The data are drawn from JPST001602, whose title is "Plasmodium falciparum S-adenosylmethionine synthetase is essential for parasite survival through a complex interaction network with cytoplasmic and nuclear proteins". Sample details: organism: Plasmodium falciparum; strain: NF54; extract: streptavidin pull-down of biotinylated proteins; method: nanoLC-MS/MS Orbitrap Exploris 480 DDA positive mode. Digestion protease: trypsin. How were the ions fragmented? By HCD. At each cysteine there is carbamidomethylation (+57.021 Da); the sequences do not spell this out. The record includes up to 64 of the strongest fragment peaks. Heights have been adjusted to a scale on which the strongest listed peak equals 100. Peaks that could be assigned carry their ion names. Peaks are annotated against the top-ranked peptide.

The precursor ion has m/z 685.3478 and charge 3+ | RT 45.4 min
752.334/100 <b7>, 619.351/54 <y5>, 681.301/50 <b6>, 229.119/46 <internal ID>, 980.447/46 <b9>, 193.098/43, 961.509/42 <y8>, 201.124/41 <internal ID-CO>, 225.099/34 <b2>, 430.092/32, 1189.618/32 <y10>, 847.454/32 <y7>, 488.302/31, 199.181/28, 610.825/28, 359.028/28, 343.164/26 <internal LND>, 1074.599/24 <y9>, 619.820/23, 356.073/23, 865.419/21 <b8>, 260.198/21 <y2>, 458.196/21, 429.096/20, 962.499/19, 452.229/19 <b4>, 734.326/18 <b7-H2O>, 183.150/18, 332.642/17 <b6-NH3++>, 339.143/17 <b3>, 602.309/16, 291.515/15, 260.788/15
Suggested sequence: SHNLNDAIDLNDIMDLLK
Estimated probability: 0.99
Molecular formula: C87H144N24O31S; Error: +3.2 ppm; Share of listed intensity explained: 64%; Bonds covered: 11 of 17; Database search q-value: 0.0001; Precursor neutral mass: 2053.022 Da; Order not shown by the fragments: S1-H2, N5-D6, D12-I13, M14-L16, L17-K18